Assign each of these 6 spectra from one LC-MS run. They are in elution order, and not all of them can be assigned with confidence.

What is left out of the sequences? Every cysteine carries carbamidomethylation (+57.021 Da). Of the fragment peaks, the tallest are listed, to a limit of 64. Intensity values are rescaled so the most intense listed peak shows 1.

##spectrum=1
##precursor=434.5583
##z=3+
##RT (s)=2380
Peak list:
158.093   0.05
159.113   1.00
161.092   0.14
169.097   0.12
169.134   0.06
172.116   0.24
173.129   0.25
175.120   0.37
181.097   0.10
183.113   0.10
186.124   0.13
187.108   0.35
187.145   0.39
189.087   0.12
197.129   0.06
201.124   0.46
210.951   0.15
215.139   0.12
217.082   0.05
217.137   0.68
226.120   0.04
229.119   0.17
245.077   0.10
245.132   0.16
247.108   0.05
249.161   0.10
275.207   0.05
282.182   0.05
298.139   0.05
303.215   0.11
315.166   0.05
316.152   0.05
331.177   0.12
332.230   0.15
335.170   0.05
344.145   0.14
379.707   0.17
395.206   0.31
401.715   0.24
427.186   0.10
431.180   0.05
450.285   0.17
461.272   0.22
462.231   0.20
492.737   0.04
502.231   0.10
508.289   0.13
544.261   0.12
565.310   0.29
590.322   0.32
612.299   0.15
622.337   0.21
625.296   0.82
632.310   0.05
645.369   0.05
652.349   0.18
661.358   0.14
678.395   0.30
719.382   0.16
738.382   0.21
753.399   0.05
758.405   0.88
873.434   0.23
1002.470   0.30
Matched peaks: none made
First choice: no confident match

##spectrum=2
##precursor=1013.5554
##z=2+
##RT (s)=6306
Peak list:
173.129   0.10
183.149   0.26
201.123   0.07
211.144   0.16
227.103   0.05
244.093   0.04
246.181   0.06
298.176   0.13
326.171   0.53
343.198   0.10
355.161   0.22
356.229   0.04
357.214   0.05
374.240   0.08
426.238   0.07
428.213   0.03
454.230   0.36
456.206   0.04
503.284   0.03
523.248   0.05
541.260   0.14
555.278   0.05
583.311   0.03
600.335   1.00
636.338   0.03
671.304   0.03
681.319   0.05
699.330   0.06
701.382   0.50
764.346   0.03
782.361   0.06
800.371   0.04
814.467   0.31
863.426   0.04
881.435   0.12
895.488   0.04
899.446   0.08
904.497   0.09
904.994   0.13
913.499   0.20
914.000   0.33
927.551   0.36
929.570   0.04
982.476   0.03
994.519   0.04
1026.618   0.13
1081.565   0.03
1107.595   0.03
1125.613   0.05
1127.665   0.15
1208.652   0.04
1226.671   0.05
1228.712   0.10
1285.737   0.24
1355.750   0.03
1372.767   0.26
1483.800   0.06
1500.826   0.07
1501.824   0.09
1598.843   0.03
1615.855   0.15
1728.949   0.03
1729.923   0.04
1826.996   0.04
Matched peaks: none made
First choice: unidentified

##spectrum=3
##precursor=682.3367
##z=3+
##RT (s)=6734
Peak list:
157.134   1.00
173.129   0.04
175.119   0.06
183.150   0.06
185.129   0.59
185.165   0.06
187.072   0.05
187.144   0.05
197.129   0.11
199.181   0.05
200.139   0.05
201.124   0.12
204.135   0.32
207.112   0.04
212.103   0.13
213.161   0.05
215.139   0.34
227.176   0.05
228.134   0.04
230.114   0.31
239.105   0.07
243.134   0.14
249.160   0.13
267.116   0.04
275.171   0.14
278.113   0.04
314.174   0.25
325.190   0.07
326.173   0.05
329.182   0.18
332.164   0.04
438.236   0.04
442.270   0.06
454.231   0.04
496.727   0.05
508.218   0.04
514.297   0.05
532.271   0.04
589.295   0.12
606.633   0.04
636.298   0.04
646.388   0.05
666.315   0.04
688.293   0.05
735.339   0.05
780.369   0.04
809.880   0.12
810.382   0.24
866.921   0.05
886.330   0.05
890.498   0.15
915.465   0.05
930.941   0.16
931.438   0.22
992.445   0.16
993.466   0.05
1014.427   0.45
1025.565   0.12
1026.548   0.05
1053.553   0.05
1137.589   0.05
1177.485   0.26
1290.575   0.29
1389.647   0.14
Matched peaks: none made
First choice: no peptide assigned

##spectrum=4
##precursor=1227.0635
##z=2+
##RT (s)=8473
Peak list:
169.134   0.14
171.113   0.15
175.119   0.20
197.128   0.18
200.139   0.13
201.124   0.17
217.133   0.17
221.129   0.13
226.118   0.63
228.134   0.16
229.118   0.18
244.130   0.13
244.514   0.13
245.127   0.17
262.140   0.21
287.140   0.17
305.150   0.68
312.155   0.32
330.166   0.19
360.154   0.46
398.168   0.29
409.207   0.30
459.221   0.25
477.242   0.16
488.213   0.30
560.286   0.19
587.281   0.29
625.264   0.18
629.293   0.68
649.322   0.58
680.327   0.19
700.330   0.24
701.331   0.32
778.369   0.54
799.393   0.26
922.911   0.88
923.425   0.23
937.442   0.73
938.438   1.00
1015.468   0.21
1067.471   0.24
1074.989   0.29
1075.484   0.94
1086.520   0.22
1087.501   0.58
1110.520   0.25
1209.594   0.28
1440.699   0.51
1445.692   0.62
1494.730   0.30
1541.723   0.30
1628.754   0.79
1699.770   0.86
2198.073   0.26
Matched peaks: none made
First choice: none found

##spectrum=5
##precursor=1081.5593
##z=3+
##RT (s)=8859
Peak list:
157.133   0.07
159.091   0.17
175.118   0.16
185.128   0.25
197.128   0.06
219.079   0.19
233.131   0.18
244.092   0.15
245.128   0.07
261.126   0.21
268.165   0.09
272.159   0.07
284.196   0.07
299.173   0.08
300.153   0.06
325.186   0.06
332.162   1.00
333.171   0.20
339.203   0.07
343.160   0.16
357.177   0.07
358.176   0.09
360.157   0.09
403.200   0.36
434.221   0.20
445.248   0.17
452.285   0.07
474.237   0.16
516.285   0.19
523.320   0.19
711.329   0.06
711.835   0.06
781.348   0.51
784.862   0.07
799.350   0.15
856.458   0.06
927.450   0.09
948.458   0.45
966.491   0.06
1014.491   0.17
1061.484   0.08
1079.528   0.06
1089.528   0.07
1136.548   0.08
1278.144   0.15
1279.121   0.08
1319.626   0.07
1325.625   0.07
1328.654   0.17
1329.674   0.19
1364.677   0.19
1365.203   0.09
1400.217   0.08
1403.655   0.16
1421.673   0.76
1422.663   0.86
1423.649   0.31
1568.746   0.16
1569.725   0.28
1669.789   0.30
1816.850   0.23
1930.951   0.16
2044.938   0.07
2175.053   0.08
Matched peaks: 332.162 b_3, 1421.673 y_11, 781.348 y_6-H2O, 403.200 internal AM[+15.9949]LA, 1669.789 y_13, 185.128 b_2, 1816.850 y_14, 261.126 internal M[+15.9949]L, 434.221 y_4, 333.171 y_3, 516.285 b_5, 219.079 internal AM[+15.9949], 523.320 b_6-CH4SO, 233.131 internal M[+15.9949]L-CO, 1014.491 y_8, 1328.654 y_22²⁺, 445.248 b_4, 159.091 imm. W, 1403.655 y_11-H2O, 343.160 internal VQD, 1568.746 y_12, 244.092 internal QD, 1278.144 y_21²⁺, 799.350 y_6, 927.450 y_7, 268.165 b_3-CH4SO, 1136.548 y_18²⁺, 2044.938 y_16, 157.133 a_2, 245.128 internal FP, 784.862 y_12²⁺, 452.285 b_5-CH4SO, 357.177 internal QDL, 284.196 internal GLI, 272.159 internal TGL, 711.835 y_11²⁺ 13C, 711.329 y_11²⁺
First choice: IAM[+15.9949]LAATGLIVQDLFTFPFYSKW[+15.9949]YTGEK
Chance of being right: 75%
Also possible: nothing close

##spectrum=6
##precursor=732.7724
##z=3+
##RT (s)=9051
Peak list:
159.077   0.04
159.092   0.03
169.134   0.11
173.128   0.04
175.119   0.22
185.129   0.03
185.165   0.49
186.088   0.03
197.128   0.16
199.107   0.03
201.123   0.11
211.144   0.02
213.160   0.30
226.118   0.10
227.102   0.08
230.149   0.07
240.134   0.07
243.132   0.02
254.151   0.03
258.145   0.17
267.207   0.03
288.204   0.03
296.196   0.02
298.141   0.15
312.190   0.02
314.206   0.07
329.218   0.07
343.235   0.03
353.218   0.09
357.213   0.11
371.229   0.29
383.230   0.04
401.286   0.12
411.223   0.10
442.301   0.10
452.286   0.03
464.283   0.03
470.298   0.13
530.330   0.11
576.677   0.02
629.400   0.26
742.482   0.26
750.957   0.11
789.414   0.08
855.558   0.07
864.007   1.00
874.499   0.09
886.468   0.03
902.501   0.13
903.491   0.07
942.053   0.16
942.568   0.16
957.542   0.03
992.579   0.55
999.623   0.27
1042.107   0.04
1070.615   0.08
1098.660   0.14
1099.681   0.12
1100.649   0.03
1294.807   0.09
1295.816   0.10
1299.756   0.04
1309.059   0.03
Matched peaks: 864.007 y_16²⁺, 992.579 y_19²⁺, 185.165 a_2, 213.160 b_2, 371.229 b_4, 999.623 y_9, 742.482 y_6, 629.400 y_5, 175.119 y_1, 258.145 internal VTG, 942.053 y_18²⁺, 197.128 internal VP, 1098.660 p²⁺, 470.298 b_5, 902.501 b_9, 401.286 y_3, 169.134 internal VP-CO, 357.213 internal VTGV, 530.330 y_4, 201.123 internal VT, 1295.816 y_12 13C, 442.301 a_5, 874.499 a_9, 353.218 b_4-H2O, 1294.807 y_12, 789.414 b_8, 855.558 y_7, 240.134 internal VTG-H2O, 314.206 b_3, 159.077 internal TG, 173.128 internal VT-CO, 1042.107 y_20²⁺, 185.129 internal AI, 452.286 b_5-H2O, 343.235 a_4, 288.204 y_2, 254.151 internal GVP, 211.144 internal IP, 243.132 internal EL, 296.196 b_3-H2O
First choice: IVTGVPEAIPVVGSLLVELLR with a sodium ion in place of a proton (+21.982 Da); the site is not settled
Chance of being right: 90%
Also possible: nothing close

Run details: The peptides result from digestion with trypsin. MS/MS acquired on Q Exactive.